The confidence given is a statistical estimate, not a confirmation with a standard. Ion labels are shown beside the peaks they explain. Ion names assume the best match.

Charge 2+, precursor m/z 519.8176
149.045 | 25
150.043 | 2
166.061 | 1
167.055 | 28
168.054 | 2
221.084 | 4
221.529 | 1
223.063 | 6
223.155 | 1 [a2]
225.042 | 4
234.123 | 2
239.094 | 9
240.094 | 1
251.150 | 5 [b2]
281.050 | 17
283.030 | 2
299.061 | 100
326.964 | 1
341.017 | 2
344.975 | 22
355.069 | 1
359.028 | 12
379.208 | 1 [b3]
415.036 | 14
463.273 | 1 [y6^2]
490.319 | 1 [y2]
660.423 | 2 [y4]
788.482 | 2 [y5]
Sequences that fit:
  LHQAVNK[+229.1629] (moderate)

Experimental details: Sample origin: Oceanidesulfovibrio marinus. The sample: run type: fraction series; strain: CS1; material: cells. The proteins underwent trypsin digestion. How were the spectra acquired? On Q Exactive Plus, using HCD.